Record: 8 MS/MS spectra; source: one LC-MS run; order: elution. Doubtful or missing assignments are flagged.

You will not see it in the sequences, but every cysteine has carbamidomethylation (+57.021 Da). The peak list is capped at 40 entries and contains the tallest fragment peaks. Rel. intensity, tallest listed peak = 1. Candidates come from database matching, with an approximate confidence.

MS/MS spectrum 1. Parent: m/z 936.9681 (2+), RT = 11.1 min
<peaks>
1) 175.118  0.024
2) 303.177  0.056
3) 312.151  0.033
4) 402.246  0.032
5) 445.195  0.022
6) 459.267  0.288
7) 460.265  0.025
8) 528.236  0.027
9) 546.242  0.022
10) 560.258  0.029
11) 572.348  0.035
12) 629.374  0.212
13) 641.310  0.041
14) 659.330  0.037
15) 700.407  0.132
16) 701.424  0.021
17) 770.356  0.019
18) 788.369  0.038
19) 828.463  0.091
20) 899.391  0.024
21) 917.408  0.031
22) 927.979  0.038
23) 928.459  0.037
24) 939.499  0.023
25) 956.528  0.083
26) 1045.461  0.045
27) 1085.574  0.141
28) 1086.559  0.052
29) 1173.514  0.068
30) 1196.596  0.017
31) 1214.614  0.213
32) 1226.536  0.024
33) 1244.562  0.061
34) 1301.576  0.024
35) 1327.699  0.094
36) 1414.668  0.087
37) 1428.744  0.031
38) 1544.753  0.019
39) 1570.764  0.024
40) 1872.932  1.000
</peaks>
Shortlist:
#1 VTEDTLEEQQAGIGVQR 0.99
Peak assignments:
<peaks>
1) 175.118  0.024 <y1>
2) 303.177  0.056 <y2>
3) 312.151  0.033 <b3-18>
4) 402.246  0.032 <y3>
5) 445.195  0.022 <b4>
6) 459.267  0.288 <y4>
7) 460.265  0.025 <unassigned>
8) 528.236  0.027 <b5-18>
9) 546.242  0.022 <b5>
10) 560.258  0.029 <unassigned>
11) 572.348  0.035 <y5>
12) 629.374  0.212 <y6>
13) 641.310  0.041 <b6-18>
14) 659.330  0.037 <b6>
15) 700.407  0.132 <y7>
16) 701.424  0.021 <unassigned>
17) 770.356  0.019 <b7-18>
18) 788.369  0.038 <b7>
19) 828.463  0.091 <y8>
20) 899.391  0.024 <b8-18>
21) 917.408  0.031 <b8>
22) 927.979  0.038 <precursor-18^2>
23) 928.459  0.037 <precursor-17^2>
24) 939.499  0.023 <y9-17>
25) 956.528  0.083 <y9>
26) 1045.461  0.045 <b9>
27) 1085.574  0.141 <y10>
28) 1086.559  0.052 <unassigned>
29) 1173.514  0.068 <b10>
30) 1196.596  0.017 <y11-18>
31) 1214.614  0.213 <y11>
32) 1226.536  0.024 <b11-18>
33) 1244.562  0.061 <b11>
34) 1301.576  0.024 <b12>
35) 1327.699  0.094 <y12>
36) 1414.668  0.087 <b13>
37) 1428.744  0.031 <y13>
38) 1544.753  0.019 <unassigned>
39) 1570.764  0.024 <b15>
40) 1872.932  1.000 <precursor>
</peaks>

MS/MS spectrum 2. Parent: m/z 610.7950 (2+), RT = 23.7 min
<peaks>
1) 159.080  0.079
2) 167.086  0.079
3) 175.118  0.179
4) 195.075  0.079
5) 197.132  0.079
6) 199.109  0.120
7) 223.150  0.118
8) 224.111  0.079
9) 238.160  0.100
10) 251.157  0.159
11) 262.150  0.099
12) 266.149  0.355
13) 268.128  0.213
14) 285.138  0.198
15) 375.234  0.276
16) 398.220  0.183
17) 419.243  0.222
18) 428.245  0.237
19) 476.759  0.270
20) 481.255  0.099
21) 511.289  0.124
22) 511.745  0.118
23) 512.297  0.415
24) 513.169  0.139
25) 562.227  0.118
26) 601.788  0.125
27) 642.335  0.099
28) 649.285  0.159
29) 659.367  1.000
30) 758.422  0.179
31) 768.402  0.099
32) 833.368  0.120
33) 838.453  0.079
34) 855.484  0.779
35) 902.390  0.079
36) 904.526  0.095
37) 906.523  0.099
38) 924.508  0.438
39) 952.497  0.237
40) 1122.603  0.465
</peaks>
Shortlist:
#1 TPS[Phospho]PVFHLSR 0.99
Peak assignments:
<peaks>
1) 159.080  0.079 <unassigned>
2) 167.086  0.079 <unassigned>
3) 175.118  0.179 <y1>
4) 195.075  0.079 <unassigned>
5) 197.132  0.079 <unassigned>
6) 199.109  0.120 <b2>
7) 223.150  0.118 <unassigned>
8) 224.111  0.079 <unassigned>
9) 238.160  0.100 <unassigned>
10) 251.157  0.159 <unassigned>
11) 262.150  0.099 <y2>
12) 266.149  0.355 <unassigned>
13) 268.128  0.213 <b3-98>
14) 285.138  0.198 <unassigned>
15) 375.234  0.276 <y3>
16) 398.220  0.183 <internal-FHL>
17) 419.243  0.222 <y7-18^2>
18) 428.245  0.237 <y7^2>
19) 476.759  0.270 <unassigned>
20) 481.255  0.099 <internal-PVFH>
21) 511.289  0.124 <y9-98^2>
22) 511.745  0.118 <y8^2>
23) 512.297  0.415 <y4>
24) 513.169  0.139 <unassigned>
25) 562.227  0.118 <b5>
26) 601.788  0.125 <precursor-18^2>
27) 642.335  0.099 <y5-17>
28) 649.285  0.159 <unassigned>
29) 659.367  1.000 <y5>
30) 758.422  0.179 <y6>
31) 768.402  0.099 <unassigned>
32) 833.368  0.120 <unassigned>
33) 838.453  0.079 <y7-17>
34) 855.484  0.779 <y7>
35) 902.390  0.079 <unassigned>
36) 904.526  0.095 <unassigned>
37) 906.523  0.099 <unassigned>
38) 924.508  0.438 <y8-98>
39) 952.497  0.237 <unassigned>
40) 1122.603  0.465 <unassigned>
</peaks>

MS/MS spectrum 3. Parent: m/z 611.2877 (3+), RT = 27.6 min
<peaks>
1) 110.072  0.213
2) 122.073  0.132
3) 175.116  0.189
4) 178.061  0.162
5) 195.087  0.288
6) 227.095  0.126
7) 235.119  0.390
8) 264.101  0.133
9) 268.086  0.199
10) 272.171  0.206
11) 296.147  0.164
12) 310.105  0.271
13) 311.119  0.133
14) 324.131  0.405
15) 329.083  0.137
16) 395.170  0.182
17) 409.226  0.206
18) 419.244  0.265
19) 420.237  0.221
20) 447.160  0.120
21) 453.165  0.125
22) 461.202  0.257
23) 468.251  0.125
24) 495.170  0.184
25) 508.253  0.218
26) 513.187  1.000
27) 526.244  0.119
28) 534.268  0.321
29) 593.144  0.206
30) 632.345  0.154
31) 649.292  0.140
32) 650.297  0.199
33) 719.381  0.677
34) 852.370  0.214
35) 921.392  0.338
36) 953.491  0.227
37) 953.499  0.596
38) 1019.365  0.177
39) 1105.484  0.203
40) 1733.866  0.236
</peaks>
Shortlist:
#1 GHEALSSVPHSLS[Phospho]FQR 0.90
#2 GHEALSSVPHS[Phospho]LSFQR 0.10
Peak assignments, taking the likeliest candidate:
<peaks>
1) 110.072  0.213 <imm H>
2) 122.073  0.132 <unassigned>
3) 175.116  0.189 <y1>
4) 178.061  0.162 <unassigned>
5) 195.087  0.288 <b2>
6) 227.095  0.126 <unassigned>
7) 235.119  0.390 <unassigned>
8) 264.101  0.133 <unassigned>
9) 268.086  0.199 <unassigned>
10) 272.171  0.206 <unassigned>
11) 296.147  0.164 <unassigned>
12) 310.105  0.271 <unassigned>
13) 311.119  0.133 <unassigned>
14) 324.131  0.405 <b3>
15) 329.083  0.137 <unassigned>
16) 395.170  0.182 <b4>
17) 409.226  0.206 <unassigned>
18) 419.244  0.265 <unassigned>
19) 420.237  0.221 <unassigned>
20) 447.160  0.120 <unassigned>
21) 453.165  0.125 <unassigned>
22) 461.202  0.257 <unassigned>
23) 468.251  0.125 <unassigned>
24) 495.170  0.184 <unassigned>
25) 508.253  0.218 <b5>
26) 513.187  1.000 <unassigned>
27) 526.244  0.119 <y8^2>
28) 534.268  0.321 <unassigned>
29) 593.144  0.206 <unassigned>
30) 632.345  0.154 <y5-98>
31) 649.292  0.140 <unassigned>
32) 650.297  0.199 <unassigned>
33) 719.381  0.677 <y6-98>
34) 852.370  0.214 <unassigned>
35) 921.392  0.338 <unassigned>
36) 953.491  0.227 <unassigned>
37) 953.499  0.596 <y8-98>
38) 1019.365  0.177 <unassigned>
39) 1105.484  0.203 <unassigned>
40) 1733.866  0.236 <unassigned>
</peaks>

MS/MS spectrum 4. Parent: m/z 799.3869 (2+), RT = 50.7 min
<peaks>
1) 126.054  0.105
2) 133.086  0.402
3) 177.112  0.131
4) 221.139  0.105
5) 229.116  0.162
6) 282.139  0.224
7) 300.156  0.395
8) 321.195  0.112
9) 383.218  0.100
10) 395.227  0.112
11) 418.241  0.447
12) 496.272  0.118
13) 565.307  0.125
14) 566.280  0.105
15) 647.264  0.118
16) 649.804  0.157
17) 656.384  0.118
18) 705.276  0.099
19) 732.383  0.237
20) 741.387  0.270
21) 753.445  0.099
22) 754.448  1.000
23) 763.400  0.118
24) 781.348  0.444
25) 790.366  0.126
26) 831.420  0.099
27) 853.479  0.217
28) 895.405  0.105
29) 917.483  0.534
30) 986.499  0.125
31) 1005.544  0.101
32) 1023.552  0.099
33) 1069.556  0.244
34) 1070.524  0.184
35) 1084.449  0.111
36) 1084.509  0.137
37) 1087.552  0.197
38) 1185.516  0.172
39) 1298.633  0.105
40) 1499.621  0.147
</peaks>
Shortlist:
#1 EVALTS[Phospho]PGSM[Oxidation]LQLR 0.85
#2 something else 0.15
Peak assignments:
<peaks>
1) 126.054  0.105 <unassigned>
2) 133.086  0.402 <unassigned>
3) 177.112  0.131 <unassigned>
4) 221.139  0.105 <unassigned>
5) 229.116  0.162 <b2>
6) 282.139  0.224 <b3-18>
7) 300.156  0.395 <b3>
8) 321.195  0.112 <unassigned>
9) 383.218  0.100 <unassigned>
10) 395.227  0.112 <b4-18>
11) 418.241  0.447 <unassigned>
12) 496.272  0.118 <b5-18>
13) 565.307  0.125 <unassigned>
14) 566.280  0.105 <unassigned>
15) 647.264  0.118 <unassigned>
16) 649.804  0.157 <y11^2>
17) 656.384  0.118 <unassigned>
18) 705.276  0.099 <unassigned>
19) 732.383  0.237 <unassigned>
20) 741.387  0.270 <unassigned>
21) 753.445  0.099 <unassigned>
22) 754.448  1.000 <unassigned>
23) 763.400  0.118 <y6>
24) 781.348  0.444 <unassigned>
25) 790.366  0.126 <precursor-18^2>
26) 831.420  0.099 <unassigned>
27) 853.479  0.217 <y8-64>
28) 895.405  0.105 <unassigned>
29) 917.483  0.534 <y8>
30) 986.499  0.125 <y9-98>
31) 1005.544  0.101 <unassigned>
32) 1023.552  0.099 <unassigned>
33) 1069.556  0.244 <unassigned>
34) 1070.524  0.184 <unassigned>
35) 1084.449  0.111 <unassigned>
36) 1084.509  0.137 <b11-98>
37) 1087.552  0.197 <y10-98>
38) 1185.516  0.172 <y10>
39) 1298.633  0.105 <y11>
40) 1499.621  0.147 <unassigned>
</peaks>

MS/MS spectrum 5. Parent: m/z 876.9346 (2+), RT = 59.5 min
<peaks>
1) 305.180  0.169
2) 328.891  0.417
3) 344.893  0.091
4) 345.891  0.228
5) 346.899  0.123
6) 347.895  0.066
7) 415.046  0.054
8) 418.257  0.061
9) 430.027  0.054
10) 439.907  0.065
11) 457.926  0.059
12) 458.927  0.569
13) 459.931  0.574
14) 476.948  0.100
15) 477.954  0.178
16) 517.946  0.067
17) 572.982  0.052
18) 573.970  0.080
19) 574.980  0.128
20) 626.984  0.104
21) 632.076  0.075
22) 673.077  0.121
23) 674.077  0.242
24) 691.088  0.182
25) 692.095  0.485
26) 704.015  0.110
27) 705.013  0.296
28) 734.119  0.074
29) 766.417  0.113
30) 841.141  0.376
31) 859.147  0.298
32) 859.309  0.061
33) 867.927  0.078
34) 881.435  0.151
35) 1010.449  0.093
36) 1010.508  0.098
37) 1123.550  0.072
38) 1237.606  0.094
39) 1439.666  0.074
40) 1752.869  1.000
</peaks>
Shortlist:
#1 SLLDSNLEDGQYISAK 0.90
Peak assignments:
<peaks>
1) 305.180  0.169 <y3>
2) 328.891  0.417 <unassigned>
3) 344.893  0.091 <unassigned>
4) 345.891  0.228 <unassigned>
5) 346.899  0.123 <unassigned>
6) 347.895  0.066 <unassigned>
7) 415.046  0.054 <unassigned>
8) 418.257  0.061 <unassigned>
9) 430.027  0.054 <unassigned>
10) 439.907  0.065 <unassigned>
11) 457.926  0.059 <unassigned>
12) 458.927  0.569 <unassigned>
13) 459.931  0.574 <unassigned>
14) 476.948  0.100 <unassigned>
15) 477.954  0.178 <unassigned>
16) 517.946  0.067 <unassigned>
17) 572.982  0.052 <unassigned>
18) 573.970  0.080 <unassigned>
19) 574.980  0.128 <unassigned>
20) 626.984  0.104 <unassigned>
21) 632.076  0.075 <unassigned>
22) 673.077  0.121 <unassigned>
23) 674.077  0.242 <unassigned>
24) 691.088  0.182 <unassigned>
25) 692.095  0.485 <unassigned>
26) 704.015  0.110 <unassigned>
27) 705.013  0.296 <unassigned>
28) 734.119  0.074 <unassigned>
29) 766.417  0.113 <y7>
30) 841.141  0.376 <unassigned>
31) 859.147  0.298 <unassigned>
32) 859.309  0.061 <unassigned>
33) 867.927  0.078 <precursor-18^2>
34) 881.435  0.151 <y8>
35) 1010.449  0.093 <unassigned>
36) 1010.508  0.098 <unassigned>
37) 1123.550  0.072 <y10>
38) 1237.606  0.094 <y11>
39) 1439.666  0.074 <y13>
40) 1752.869  1.000 <precursor>
</peaks>

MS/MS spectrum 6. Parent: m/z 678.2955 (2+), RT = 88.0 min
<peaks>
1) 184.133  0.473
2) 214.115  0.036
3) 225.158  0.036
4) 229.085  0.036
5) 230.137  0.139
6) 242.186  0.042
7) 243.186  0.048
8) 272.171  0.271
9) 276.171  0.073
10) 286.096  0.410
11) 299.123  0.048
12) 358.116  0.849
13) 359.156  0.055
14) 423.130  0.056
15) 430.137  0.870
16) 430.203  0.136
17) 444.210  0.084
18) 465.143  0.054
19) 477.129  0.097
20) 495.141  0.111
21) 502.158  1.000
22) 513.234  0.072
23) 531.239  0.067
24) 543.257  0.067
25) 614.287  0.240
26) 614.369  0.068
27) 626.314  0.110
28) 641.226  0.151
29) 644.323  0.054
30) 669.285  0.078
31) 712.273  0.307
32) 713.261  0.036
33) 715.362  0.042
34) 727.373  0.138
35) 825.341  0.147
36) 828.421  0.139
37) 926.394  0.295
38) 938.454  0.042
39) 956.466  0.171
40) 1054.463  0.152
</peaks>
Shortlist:
#1 SDVGATIASDS[Phospho]PR 0.90
#2 SDVGATIAS[Phospho]DSPR 0.05
Peak assignments, taking the likeliest candidate:
<peaks>
1) 184.133  0.473 <unassigned>
2) 214.115  0.036 <unassigned>
3) 225.158  0.036 <unassigned>
4) 229.085  0.036 <unassigned>
5) 230.137  0.139 <unassigned>
6) 242.186  0.042 <unassigned>
7) 243.186  0.048 <unassigned>
8) 272.171  0.271 <y2>
9) 276.171  0.073 <unassigned>
10) 286.096  0.410 <unassigned>
11) 299.123  0.048 <unassigned>
12) 358.116  0.849 <unassigned>
13) 359.156  0.055 <b4>
14) 423.130  0.056 <unassigned>
15) 430.137  0.870 <unassigned>
16) 430.203  0.136 <unassigned>
17) 444.210  0.084 <unassigned>
18) 465.143  0.054 <unassigned>
19) 477.129  0.097 <unassigned>
20) 495.141  0.111 <unassigned>
21) 502.158  1.000 <unassigned>
22) 513.234  0.072 <b6-18>
23) 531.239  0.067 <b6>
24) 543.257  0.067 <y5-98>
25) 614.287  0.240 <y6-98>
26) 614.369  0.068 <unassigned>
27) 626.314  0.110 <b7-18>
28) 641.226  0.151 <y5>
29) 644.323  0.054 <b7>
30) 669.285  0.078 <precursor-18^2>
31) 712.273  0.307 <y6>
32) 713.261  0.036 <unassigned>
33) 715.362  0.042 <b8>
34) 727.373  0.138 <y7-98>
35) 825.341  0.147 <y7>
36) 828.421  0.139 <y8-98>
37) 926.394  0.295 <y8>
38) 938.454  0.042 <unassigned>
39) 956.466  0.171 <y10-98>
40) 1054.463  0.152 <y10>
</peaks>

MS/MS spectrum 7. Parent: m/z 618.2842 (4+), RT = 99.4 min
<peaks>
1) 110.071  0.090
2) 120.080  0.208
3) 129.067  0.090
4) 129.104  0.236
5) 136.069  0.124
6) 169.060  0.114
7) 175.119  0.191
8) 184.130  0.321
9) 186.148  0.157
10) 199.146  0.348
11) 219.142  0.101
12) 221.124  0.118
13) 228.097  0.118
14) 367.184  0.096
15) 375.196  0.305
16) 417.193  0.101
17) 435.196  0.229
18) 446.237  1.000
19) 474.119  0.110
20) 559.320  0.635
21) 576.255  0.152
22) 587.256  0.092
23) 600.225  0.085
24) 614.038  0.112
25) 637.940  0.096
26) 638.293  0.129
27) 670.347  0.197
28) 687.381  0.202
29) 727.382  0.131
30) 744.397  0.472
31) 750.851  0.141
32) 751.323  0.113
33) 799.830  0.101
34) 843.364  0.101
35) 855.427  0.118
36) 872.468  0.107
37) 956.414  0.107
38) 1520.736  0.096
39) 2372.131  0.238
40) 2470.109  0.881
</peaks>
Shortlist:
#1 KTSGSGS[Phospho]QHDRETFQGQIAAER 0.25
#2 KTSGS[Phospho]GSQHDRETFQGQIAAER 0.25
#3 KTS[Phospho]GSGSQHDRETFQGQIAAER 0.20
#4 KT[Phospho]SGSGSQHDRETFQGQIAAER 0.15
#5 something else 0.15
Peak assignments, taking the likeliest candidate:
<peaks>
1) 110.071  0.090 <imm H>
2) 120.080  0.208 <imm F>
3) 129.067  0.090 <unassigned>
4) 129.104  0.236 <unassigned>
5) 136.069  0.124 <unassigned>
6) 169.060  0.114 <unassigned>
7) 175.119  0.191 <y1>
8) 184.130  0.321 <unassigned>
9) 186.148  0.157 <unassigned>
10) 199.146  0.348 <unassigned>
11) 219.142  0.101 <unassigned>
12) 221.124  0.118 <unassigned>
13) 228.097  0.118 <unassigned>
14) 367.184  0.096 <unassigned>
15) 375.196  0.305 <y3>
16) 417.193  0.101 <unassigned>
17) 435.196  0.229 <unassigned>
18) 446.237  1.000 <y4>
19) 474.119  0.110 <unassigned>
20) 559.320  0.635 <y5>
21) 576.255  0.152 <b15^3>
22) 587.256  0.092 <unassigned>
23) 600.225  0.085 <unassigned>
24) 614.038  0.112 <precursor-17^4>
25) 637.940  0.096 <b17^3>
26) 638.293  0.129 <unassigned>
27) 670.347  0.197 <y6-17>
28) 687.381  0.202 <y6>
29) 727.382  0.131 <y7-17>
30) 744.397  0.472 <y7>
31) 750.851  0.141 <b14-98^2>
32) 751.323  0.113 <unassigned>
33) 799.830  0.101 <b14^2>
34) 843.364  0.101 <unassigned>
35) 855.427  0.118 <y8-17>
36) 872.468  0.107 <y8>
37) 956.414  0.107 <b17^2>
38) 1520.736  0.096 <y13>
39) 2372.131  0.238 <unassigned>
40) 2470.109  0.881 <precursor>
</peaks>

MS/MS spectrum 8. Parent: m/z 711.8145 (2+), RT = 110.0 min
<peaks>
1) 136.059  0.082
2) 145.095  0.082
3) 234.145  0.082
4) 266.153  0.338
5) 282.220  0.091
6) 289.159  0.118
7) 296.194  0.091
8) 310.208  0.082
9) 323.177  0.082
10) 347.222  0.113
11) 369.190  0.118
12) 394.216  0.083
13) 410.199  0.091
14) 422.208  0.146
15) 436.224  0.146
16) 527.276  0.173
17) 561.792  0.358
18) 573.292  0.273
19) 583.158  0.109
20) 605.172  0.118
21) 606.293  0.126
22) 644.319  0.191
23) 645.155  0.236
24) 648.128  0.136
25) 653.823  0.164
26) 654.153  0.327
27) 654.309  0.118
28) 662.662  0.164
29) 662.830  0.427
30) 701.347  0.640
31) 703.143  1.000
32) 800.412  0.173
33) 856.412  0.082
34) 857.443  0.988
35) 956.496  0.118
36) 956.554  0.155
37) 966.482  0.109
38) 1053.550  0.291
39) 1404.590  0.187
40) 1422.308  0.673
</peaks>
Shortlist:
#1 DSS[Phospho]PVGVGAHFNR 0.90
#2 DS[Phospho]SPVGVGAHFNR 0.05
Peak assignments, taking the likeliest candidate:
<peaks>
1) 136.059  0.082 <unassigned>
2) 145.095  0.082 <unassigned>
3) 234.145  0.082 <unassigned>
4) 266.153  0.338 <unassigned>
5) 282.220  0.091 <unassigned>
6) 289.159  0.118 <y2>
7) 296.194  0.091 <unassigned>
8) 310.208  0.082 <unassigned>
9) 323.177  0.082 <unassigned>
10) 347.222  0.113 <unassigned>
11) 369.190  0.118 <unassigned>
12) 394.216  0.083 <unassigned>
13) 410.199  0.091 <unassigned>
14) 422.208  0.146 <unassigned>
15) 436.224  0.146 <y3>
16) 527.276  0.173 <y10^2>
17) 561.792  0.358 <y11-98^2>
18) 573.292  0.273 <y4>
19) 583.158  0.109 <unassigned>
20) 605.172  0.118 <unassigned>
21) 606.293  0.126 <unassigned>
22) 644.319  0.191 <y5>
23) 645.155  0.236 <unassigned>
24) 648.128  0.136 <unassigned>
25) 653.823  0.164 <unassigned>
26) 654.153  0.327 <unassigned>
27) 654.309  0.118 <y12^2>
28) 662.662  0.164 <unassigned>
29) 662.830  0.427 <precursor-98^2>
30) 701.347  0.640 <y6>
31) 703.143  1.000 <unassigned>
32) 800.412  0.173 <y7>
33) 856.412  0.082 <unassigned>
34) 857.443  0.988 <y8>
35) 956.496  0.118 <y9>
36) 956.554  0.155 <unassigned>
37) 966.482  0.109 <unassigned>
38) 1053.550  0.291 <y10>
39) 1404.590  0.187 <unassigned>
40) 1422.308  0.673 <unassigned>
</peaks>

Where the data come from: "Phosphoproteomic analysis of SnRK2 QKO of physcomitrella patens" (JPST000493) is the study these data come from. The study looks for phosphoproteins that act downstream of SnRK2 protein kinases in abscisic acid (ABA) signalling in the moss Physcomitrella patens. Phosphoproteomes of a SnRK2 quadruple knockout mutant were measured by label-free LC-MS/MS, presumably alongside wild type. The protease here was trypsin. What were the spectra measured on? TripleTOF 5600.